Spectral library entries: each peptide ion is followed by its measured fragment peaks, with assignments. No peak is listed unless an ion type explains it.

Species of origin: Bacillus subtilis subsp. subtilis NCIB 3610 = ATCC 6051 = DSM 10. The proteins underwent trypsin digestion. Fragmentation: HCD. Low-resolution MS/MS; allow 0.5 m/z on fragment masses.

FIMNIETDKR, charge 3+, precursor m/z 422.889
233.17 / 999 <a2>,
243.14 / 46 <b2-H2O>,
260.18 / 47 <y4 2+>,
261.10 / 174 <b2>,
286.18 / 45 <y2-NH3>,
303.23 / 837 <y2>,
381.36 / 124 <y6 2+>,
418.22 / 65 <y3>,
429.68 / 83 <y7-NH3 2+ or y7-H2O 2+>,
438.32 / 264 <y7 2+>,
503.88 / 557 <y8 2+>,
519.22 / 307 <y4>,
520.24 / 63 <y4 iso1>,
560.40 / 111 <y9 2+>,
630.27 / 108 <y5-H2O>,
631.33 / 40 <y5-H2O iso1>,
648.25 / 677 <y5>,
649.26 / 160 <y5 iso1>,
731.31 / 39 <b6-NH3>,
761.36 / 380 <y6>,
762.42 / 165 <y6 iso1>,
875.36 / 309 <y7>,
876.38 / 151 <y7 iso1>,
1006.45 / 46 <y8>
P(correct): 99%

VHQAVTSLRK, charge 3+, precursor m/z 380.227
209.06 / 226 <a2>,
237.14 / 567 <b2>,
252.21 / 377 <y4 2+>,
302.86 / 370 <y5 2+>,
337.16 / 244 <a3>,
347.37 / 377 <y9 3+>,
352.17 / 258 <y6 2+>,
362.20 / 187 <b7 2+>,
365.15 / 625 <b3>,
366.16 / 158 <b3 iso1>,
416.21 / 342 <y3>,
436.19 / 824 <b4>,
437.17 / 125 <b4 iso1>,
503.27 / 803 <y4>,
504.31 / 161 <y4 iso1>,
520.52 / 295 <y9 2+>,
535.22 / 160 <b5>,
604.38 / 999 <y5>,
605.33 / 173 <y5 iso1>,
703.37 / 156 <y6>
P(correct): 99%

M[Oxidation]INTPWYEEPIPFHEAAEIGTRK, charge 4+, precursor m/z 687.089
233.21 / 142 <a2>,
261.13 / 113 <b2>,
461.29 / 94 <y4>,
476.17 / 151 <b4>,
678.66 / 999 <y12 2+>,
759.24 / 102 <b6>,
774.33 / 101 <y7>,
783.78 / 483 <y14 2+>,
845.36 / 131 <y8>,
974.42 / 217 <y9>,
1086.59 / 92 <b18 2+>
P(correct): 99%